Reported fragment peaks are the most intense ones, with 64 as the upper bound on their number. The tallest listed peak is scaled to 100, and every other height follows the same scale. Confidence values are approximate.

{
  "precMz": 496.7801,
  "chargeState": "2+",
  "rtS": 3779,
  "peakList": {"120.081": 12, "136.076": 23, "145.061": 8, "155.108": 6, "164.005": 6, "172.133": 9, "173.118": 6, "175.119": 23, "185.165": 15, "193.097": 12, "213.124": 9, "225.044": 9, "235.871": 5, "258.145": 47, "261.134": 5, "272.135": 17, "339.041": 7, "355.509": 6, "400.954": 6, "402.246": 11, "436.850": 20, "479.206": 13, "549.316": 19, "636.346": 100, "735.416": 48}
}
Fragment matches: 120.081 (immonium F) | 145.061 (b2) | 175.119 (y1) | 258.145 (b3) | 272.135 (y2-NH3) | 402.246 (y3) | 549.316 (y4) | 636.346 (y5) | 735.416 (y6)
Suggested sequence: SGLVSFLNR
Estimated confidence: 0.99
Mods: none; Elemental formula: C44H73N13O13; Theoretical neutral mass: 991.5451 Da; Error: +0.6 ppm; Explained intensity: 65%; Bonds covered: 6 of 8; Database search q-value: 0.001; Neutral mass: 991.546 Da; Residues whose order the peaks leave open: S1-G2, L7-N8

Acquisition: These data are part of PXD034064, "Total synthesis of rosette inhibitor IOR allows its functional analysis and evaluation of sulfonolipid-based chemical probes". Protein cleavage by trypsin.